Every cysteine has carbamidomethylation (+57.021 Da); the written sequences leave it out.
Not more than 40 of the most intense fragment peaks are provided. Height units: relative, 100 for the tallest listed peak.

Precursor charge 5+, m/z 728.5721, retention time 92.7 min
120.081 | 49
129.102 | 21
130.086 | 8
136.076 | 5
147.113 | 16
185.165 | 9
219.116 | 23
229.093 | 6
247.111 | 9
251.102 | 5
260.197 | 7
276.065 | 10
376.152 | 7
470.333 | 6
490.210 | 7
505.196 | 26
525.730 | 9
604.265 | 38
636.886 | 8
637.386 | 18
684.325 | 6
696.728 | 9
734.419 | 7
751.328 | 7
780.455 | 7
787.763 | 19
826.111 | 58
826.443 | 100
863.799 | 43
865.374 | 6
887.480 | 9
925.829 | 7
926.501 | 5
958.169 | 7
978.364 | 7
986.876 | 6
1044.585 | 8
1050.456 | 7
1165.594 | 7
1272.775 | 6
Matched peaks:
y1 147.11
y2 260.20
y4 470.33
y11 1272.78
y11^2+ 636.89
y18^2+ 1044.59
y18^3+ 696.73
y19^3+ 734.42
y20^3+ 787.76
y21^3+ 826.11
y22^3+ 863.80
y23^3+ 887.48
b2 247.11
b3 376.15
b4 505.20
b5 604.27
b6 751.33
b7 865.37
b9 1050.46
y1-H2O 129.10
y1-NH3 130.09
a2 219.12
internal NN 229.09
internal DC 276.07
immonium F 120.08
y21^3+ M+1 826.44
Sequences that fit: {"M(+15.99)VEEVFNNAIDCLSDEDKKLPQVEHVLPLLK": "99%"}
Modified residues: oxidation on M1
Molecular formula: C160H260N40O52S2
Precursor mass error: -3.6 ppm
Intensity explained: 83%
Bonds covered: 16 of 30
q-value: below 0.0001
Observed mass: 3637.824 Da
Residues whose order the peaks leave open: M1-V2, S14-L20, P21-L27, P28-L29

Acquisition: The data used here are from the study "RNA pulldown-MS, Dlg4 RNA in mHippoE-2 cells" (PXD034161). The sample is from Mus musculus. The digest was prepared with trypsin. Instrument of acquisition: Q Exactive HF.